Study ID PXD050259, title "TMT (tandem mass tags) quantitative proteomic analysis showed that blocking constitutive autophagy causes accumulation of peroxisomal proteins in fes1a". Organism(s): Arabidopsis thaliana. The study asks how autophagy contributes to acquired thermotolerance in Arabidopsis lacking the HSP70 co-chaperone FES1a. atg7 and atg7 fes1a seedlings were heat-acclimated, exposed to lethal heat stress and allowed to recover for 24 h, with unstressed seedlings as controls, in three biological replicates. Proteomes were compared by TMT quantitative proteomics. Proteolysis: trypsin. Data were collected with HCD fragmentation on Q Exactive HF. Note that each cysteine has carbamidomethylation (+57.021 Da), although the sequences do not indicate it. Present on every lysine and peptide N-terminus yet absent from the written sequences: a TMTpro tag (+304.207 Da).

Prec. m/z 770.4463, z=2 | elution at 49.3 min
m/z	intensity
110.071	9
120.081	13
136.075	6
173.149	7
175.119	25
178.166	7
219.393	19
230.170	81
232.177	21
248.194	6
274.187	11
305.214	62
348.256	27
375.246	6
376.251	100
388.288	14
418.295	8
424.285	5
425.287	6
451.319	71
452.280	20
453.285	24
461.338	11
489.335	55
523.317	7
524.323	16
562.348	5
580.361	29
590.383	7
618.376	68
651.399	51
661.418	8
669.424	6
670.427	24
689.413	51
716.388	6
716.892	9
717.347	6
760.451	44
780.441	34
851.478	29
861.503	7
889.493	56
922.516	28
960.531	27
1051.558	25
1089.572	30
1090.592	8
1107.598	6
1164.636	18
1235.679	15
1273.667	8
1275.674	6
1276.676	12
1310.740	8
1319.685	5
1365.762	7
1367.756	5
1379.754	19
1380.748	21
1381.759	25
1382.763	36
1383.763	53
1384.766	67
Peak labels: 451.32 is y1 +K | 580.36 is y2 +E | 651.40 is y3 +A | 780.44 is y4 +E | 851.48 is y5 +A | 922.52 is y6 +A | 1051.56 is y7 +E | 1164.64 is y8 +I | 376.25 is b1 +A | 489.34 is b2 +I | 618.38 is b3 +E | 689.41 is b4 +A | 760.45 is b5 +A | 889.49 is b6 +E | 960.53 is b7 +A | 1089.57 is b8 +E | 562.35 is y2-18 | 348.26 is a1 | 461.34 is a2 | 590.38 is a3 | 661.42 is a4 | 861.50 is a6 | 305.21 is whole tag
Putative peptide: AIEAAEAEK 99%
Modified residues: only the fixed ones
Monoisotopic mass: 1538.8801 Da
Error: -1.3 ppm